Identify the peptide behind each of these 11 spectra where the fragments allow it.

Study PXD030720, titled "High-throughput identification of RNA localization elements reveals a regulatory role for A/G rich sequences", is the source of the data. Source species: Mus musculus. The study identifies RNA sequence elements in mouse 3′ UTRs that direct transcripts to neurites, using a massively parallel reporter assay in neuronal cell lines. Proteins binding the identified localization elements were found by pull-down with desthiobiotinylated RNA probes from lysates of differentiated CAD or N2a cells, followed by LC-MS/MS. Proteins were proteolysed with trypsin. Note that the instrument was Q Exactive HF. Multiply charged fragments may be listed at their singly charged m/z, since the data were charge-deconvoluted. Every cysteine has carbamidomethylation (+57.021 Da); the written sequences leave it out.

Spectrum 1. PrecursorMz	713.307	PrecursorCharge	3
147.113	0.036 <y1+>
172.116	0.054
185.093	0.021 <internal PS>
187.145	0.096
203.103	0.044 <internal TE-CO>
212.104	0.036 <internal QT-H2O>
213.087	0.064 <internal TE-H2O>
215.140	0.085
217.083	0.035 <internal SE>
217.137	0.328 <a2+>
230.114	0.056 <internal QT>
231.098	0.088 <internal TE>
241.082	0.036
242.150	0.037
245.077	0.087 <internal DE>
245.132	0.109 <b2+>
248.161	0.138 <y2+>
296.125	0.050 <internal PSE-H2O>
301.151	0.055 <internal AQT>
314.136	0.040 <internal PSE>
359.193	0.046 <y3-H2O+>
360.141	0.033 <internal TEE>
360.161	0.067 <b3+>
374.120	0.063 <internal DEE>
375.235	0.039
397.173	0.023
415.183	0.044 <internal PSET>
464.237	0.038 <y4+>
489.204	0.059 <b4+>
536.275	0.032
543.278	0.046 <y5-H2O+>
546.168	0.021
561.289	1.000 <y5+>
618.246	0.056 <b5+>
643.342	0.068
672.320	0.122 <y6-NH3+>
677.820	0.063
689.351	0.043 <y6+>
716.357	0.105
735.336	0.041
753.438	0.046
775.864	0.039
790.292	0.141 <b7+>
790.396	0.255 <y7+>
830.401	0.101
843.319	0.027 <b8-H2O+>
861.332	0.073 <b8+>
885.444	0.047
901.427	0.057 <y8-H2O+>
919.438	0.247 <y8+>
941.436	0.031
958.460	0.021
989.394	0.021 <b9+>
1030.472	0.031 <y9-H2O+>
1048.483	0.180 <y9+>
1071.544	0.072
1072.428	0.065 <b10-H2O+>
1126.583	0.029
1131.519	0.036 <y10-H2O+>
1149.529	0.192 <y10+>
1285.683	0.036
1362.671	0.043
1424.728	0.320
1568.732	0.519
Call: MLDEEGDAQTEETQPSETK, 0.99
Monoisotopic mass: 2136.9005 Da
Share of listed intensity explained: 67%
From protein: Eukaryotic translation initiation factor 2 subunit 2 (Eif2s2, Q99L45)
Position in protein: 24-42
Organism: Mus musculus

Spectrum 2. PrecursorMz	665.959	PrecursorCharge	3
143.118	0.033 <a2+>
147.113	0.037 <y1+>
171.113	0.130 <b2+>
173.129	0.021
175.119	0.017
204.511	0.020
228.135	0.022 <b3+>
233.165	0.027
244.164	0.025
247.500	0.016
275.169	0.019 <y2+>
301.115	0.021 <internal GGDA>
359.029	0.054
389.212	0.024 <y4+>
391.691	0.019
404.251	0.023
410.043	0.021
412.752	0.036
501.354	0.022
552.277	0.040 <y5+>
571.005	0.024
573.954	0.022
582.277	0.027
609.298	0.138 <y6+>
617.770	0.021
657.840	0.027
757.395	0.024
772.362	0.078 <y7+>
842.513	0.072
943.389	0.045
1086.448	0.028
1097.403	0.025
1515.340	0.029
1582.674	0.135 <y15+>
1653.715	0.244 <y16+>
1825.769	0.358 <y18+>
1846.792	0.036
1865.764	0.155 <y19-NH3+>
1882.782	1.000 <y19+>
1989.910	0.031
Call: IGGDAGTSLNSNDYGYGGQK, carrying a sodium ion in place of a proton (+21.982 Da) at an undetermined site, 0.90
From protein: Far upstream element-binding protein 1 (Fubp1, Q91WJ8)
Position in protein: 41-60
Organism: Mus musculus

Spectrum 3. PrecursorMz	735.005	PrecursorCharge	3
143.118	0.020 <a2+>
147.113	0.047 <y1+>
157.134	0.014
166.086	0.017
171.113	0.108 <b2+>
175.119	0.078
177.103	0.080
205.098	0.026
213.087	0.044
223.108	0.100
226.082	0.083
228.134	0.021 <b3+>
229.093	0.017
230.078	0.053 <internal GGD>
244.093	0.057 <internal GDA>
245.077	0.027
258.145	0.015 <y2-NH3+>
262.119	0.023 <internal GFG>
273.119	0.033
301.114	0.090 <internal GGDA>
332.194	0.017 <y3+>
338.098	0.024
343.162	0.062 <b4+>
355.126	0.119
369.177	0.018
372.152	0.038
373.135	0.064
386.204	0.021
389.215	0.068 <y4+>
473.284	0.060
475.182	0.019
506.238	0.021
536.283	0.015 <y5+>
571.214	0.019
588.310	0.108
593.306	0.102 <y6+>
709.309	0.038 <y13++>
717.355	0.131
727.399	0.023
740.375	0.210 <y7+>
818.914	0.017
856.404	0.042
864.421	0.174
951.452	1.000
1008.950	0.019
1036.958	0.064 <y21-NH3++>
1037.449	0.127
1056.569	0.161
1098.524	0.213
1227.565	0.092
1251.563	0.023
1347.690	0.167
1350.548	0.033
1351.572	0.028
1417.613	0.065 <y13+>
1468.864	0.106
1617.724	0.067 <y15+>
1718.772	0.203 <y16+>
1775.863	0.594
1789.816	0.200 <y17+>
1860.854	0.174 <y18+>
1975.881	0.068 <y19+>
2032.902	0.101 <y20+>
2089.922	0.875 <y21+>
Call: IGGDAATTVNNNTPDFGFGGQK plus a sodium ion in place of a proton (+21.982 Da), site not determined, 0.90
From protein: Far upstream element-binding protein 2 (Khsrp, Q3U0V1)
Position in protein: 89-110
Organism: Mus musculus

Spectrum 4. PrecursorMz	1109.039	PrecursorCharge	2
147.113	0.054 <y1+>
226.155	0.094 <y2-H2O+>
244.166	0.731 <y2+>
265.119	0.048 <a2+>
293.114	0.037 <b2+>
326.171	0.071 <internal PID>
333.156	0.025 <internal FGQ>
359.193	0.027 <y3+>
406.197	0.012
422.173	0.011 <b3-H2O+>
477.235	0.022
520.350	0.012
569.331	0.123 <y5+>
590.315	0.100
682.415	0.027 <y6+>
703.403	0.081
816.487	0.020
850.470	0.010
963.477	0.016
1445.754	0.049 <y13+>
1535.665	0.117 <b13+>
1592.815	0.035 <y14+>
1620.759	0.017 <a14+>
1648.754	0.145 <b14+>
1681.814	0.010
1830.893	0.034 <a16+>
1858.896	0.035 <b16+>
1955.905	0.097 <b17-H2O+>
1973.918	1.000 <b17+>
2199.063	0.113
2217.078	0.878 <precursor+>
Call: EYFGQFGEIEAIELPIDPK + a sodium ion in place of a proton (+21.982 Da) (site open), 0.40

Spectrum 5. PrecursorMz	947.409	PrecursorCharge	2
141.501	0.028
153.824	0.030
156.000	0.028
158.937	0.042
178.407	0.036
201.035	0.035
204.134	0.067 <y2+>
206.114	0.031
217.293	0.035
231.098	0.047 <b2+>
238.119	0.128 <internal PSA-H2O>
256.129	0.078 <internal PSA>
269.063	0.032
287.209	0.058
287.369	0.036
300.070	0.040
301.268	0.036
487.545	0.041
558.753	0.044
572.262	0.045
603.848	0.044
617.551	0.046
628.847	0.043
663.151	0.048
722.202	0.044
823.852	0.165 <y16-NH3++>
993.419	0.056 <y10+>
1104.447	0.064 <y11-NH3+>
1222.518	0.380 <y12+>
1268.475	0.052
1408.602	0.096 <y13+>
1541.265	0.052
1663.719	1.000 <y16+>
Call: TEPSAWTQDTGDTNAN[Deamidated]GK, 0.75; else TEPSAWTQDTGDTN[Deamidated]ANGK, 0.10
From protein: Protein LYRIC (Mtdh, Q80WJ7)
Position in protein: 314-331
Organism: Mus musculus

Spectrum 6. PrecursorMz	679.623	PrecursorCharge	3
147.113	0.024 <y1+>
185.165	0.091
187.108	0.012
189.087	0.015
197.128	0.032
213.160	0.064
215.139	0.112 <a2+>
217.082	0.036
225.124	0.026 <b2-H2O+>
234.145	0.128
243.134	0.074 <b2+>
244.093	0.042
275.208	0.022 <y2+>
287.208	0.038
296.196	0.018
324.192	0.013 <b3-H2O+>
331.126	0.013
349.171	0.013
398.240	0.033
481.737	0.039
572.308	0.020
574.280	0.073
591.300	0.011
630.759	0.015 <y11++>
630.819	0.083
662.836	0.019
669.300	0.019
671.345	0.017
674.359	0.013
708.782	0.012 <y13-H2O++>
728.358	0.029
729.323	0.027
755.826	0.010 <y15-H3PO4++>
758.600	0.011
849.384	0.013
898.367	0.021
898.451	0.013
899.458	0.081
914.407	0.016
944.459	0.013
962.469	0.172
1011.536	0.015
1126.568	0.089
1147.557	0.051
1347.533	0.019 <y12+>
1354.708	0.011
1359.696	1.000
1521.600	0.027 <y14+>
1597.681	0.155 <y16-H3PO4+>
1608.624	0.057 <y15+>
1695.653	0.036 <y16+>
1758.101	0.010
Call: ELVSSSSSGS[Phospho]DSDSEVEKK, 0.30; else ELVSSSSSGSDSDS[Phospho]EVEKK, 0.25; else ELVSSSSSGSDS[Phospho]DSEVEKK, 0.25; else ELVSSSSS[Phospho]GSDSDSEVEKK, 0.05
From protein: Activated RNA polymerase II transcriptional coactivator p15 (Sub1, P11031)
Position in protein: 6-24
Organism: Mus musculus

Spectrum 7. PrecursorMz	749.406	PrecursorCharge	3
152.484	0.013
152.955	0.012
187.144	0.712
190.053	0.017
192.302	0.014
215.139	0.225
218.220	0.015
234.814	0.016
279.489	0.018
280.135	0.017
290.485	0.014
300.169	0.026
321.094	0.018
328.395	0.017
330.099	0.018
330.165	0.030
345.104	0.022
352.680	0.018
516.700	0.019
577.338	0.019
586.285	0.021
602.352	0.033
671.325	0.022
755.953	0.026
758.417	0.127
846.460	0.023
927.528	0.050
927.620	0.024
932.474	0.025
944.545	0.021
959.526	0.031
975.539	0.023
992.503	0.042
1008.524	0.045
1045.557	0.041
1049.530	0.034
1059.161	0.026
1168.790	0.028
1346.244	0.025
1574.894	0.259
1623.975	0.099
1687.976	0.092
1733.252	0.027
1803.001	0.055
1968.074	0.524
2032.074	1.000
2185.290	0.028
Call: no confident match

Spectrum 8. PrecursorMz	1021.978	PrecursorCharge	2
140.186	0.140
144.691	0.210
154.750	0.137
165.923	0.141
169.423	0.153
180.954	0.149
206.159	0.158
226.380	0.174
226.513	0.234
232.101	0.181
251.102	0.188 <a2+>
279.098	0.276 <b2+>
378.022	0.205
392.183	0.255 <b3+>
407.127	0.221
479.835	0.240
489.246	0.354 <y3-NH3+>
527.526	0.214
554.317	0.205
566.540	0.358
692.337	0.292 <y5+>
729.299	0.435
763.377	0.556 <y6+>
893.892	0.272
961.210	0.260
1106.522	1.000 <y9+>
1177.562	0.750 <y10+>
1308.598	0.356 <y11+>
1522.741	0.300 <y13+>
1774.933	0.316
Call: DYLETLMASQQAADW[Dioxidation]IR, 0.85
Monoisotopic mass: 2041.9415 Da
Share of listed intensity explained: 50%
From protein: tRNA-dihydrouridine(47) synthase [NAD(P)(+)]-like (Dus3l, Q91XI1)
Position in protein: 596-612
Organism: Mus musculus

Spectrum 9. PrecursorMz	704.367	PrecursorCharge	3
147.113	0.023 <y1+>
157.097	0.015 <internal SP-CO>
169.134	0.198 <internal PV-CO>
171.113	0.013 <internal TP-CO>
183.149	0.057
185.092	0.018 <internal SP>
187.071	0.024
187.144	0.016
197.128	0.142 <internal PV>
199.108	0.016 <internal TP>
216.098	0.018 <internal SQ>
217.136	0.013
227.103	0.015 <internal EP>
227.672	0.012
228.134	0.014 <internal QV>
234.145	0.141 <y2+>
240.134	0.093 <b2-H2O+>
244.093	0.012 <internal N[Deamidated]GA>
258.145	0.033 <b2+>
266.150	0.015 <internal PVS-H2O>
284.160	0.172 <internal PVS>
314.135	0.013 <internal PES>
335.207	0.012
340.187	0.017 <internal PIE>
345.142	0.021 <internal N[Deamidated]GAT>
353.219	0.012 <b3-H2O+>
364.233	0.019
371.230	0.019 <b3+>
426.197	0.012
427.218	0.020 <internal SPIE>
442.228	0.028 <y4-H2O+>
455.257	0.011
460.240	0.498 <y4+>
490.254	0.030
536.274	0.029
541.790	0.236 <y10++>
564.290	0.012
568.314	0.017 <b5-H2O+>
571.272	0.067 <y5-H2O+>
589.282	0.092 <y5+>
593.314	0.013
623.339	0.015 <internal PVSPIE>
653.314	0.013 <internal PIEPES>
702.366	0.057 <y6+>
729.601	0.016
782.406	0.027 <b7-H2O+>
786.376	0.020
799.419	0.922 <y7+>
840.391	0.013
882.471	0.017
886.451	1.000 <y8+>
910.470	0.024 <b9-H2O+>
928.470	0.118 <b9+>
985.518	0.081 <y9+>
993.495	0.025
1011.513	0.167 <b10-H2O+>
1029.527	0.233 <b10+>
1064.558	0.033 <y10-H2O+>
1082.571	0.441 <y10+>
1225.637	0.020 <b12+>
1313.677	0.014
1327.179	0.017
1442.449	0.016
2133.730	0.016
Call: EKLSQVN[Deamidated]GATPVSPIEPESK, 0.98
Monoisotopic mass: 2110.0794 Da
Share of listed intensity explained: 93%
From protein: Myb-binding protein 1A (Mybbp1a, Q7TPV4)
Position in protein: 1268-1287
Organism: Mus musculus

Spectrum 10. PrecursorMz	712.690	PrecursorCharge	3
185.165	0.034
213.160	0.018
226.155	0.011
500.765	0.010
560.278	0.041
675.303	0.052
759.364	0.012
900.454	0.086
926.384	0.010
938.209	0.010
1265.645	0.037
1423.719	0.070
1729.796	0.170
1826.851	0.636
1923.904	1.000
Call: unassigned

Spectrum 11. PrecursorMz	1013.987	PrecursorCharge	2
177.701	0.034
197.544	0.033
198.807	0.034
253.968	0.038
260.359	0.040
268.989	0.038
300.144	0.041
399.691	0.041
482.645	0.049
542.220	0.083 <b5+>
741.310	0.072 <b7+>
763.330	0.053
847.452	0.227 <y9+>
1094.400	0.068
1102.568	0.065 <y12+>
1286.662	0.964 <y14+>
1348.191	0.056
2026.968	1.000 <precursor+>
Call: PNNSEQAPSSPAPGTSLSASK, 0.60